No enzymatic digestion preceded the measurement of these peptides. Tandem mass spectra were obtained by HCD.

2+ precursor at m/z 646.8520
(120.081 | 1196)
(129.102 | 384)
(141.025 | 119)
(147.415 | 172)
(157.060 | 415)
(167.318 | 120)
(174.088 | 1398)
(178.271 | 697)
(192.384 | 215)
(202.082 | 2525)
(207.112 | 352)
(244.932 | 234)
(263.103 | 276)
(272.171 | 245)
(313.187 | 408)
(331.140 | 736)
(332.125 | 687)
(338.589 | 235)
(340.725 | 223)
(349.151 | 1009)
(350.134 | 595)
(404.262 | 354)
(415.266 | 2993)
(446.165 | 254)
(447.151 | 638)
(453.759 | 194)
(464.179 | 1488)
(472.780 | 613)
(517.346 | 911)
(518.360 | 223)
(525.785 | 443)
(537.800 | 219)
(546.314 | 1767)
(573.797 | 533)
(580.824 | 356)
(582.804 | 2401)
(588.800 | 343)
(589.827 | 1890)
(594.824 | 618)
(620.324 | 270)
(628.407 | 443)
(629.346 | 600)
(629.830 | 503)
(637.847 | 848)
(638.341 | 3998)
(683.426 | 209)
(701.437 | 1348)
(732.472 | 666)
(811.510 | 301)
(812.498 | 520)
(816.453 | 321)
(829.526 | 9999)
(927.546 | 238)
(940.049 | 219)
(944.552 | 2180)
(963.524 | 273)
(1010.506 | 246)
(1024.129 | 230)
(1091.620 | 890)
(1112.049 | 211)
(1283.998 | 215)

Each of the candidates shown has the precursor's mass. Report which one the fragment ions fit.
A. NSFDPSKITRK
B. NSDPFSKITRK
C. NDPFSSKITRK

A; NSFDPSKITRK.

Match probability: 99%
Marked peaks: 120.081 immonium F, 129.102 y1-H2O, 174.088 a2, 202.082 b2, 263.103 internal-FD, 313.187 internal-PSK, 331.140 b3-H2O, 332.125 b3-NH3, 349.151 b3, 350.134 internal-SFD, 404.262 y3, 415.266 y7²⁺, 446.165 b4-H2O, 447.151 b4-NH3, 464.179 b4, 472.780 y8²⁺, 517.346 y4, 537.800 y9-NH3²⁺, 546.314 y9²⁺, 573.797 b10²⁺, 580.824 y10-H2O²⁺, 589.827 y10²⁺, 637.847 prec-H2O²⁺, 638.341 prec-NH3²⁺, 732.472 y6, 811.510 y7-H2O, 812.498 y7-NH3, 829.526 y7, 944.552 y8, 1091.620 y9